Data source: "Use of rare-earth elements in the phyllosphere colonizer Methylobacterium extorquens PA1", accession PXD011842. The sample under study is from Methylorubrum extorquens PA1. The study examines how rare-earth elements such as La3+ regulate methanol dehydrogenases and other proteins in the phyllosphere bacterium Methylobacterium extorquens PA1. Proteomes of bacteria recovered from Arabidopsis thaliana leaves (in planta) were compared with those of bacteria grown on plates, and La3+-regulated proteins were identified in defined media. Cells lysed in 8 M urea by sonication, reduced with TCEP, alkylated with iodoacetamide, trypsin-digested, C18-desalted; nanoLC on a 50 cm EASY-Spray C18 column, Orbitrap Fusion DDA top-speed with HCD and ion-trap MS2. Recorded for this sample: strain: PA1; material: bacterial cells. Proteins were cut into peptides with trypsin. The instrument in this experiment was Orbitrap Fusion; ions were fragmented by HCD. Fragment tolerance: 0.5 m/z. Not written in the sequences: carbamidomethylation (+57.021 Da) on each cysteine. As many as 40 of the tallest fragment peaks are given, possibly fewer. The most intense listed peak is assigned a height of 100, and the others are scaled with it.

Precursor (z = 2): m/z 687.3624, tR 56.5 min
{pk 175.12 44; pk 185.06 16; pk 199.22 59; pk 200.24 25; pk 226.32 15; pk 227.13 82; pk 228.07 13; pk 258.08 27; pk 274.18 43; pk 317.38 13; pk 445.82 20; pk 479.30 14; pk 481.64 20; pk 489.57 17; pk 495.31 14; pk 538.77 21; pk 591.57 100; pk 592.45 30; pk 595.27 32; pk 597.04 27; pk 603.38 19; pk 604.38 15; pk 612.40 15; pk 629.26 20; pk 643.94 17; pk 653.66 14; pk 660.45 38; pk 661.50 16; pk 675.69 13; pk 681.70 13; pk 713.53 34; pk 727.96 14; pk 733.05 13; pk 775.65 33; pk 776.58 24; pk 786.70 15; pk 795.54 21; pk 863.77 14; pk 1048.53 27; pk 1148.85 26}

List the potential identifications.
IIVSWDGSAQAAR, 0.99

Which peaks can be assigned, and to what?
175.12 → y1
317.38 → y3
603.38 → y6
660.45 → y7
775.65 → y8
481.64 → y9 2+
1048.53 → y10
227.13 → b2
199.22 → a2
661.50 → y7 isotope

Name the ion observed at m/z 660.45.
Peak m/z 660.45 -> y7: the last 7 residues (GSAQAAR), charge 1+.

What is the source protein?
Universal stress protein (KEC54_19280, A0AAX3WAQ6), residues 167 to 179; it is shared, with other genes numbering 2.

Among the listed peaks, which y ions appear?
y1, y3, y6, y7, y8, y9 and y10.